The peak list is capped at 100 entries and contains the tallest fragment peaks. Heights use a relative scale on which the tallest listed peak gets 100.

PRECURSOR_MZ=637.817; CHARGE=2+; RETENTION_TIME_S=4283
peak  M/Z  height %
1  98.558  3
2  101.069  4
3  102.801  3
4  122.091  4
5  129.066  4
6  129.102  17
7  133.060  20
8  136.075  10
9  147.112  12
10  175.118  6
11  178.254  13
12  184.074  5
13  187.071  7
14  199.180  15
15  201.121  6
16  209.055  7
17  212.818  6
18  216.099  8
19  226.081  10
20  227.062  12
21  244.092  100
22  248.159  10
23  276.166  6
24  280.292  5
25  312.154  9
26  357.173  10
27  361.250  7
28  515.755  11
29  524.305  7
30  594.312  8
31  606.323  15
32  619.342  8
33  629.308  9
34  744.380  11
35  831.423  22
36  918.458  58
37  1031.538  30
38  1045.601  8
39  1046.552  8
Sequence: DQISSGYYITK
Est. probability: 99%
Could also be: none close
Formula: C57H87N13O20; Intensity explained: 67%; Cleavages seen: 8 of 10; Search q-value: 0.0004; Peptide ends: one end was not made by the enzyme; Order not shown by the fragments: D1-Q2, G6-Y7
Interpreted peaks:
147.112 y1
248.159 y2
361.250 y3
524.305 y4
744.380 y6
831.423 y7
918.458 y8
1031.538 y9
244.092 b2
357.173 b3
129.102 y1-H2O
226.081 b2-H2O
227.062 b2-NH3
216.099 a2
629.308 parent-NH3^2
201.121 int(IS)
101.069 immonium Q
136.075 immonium Y

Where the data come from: The digest was prepared with trypsin. Method used for fragmentation: HCD.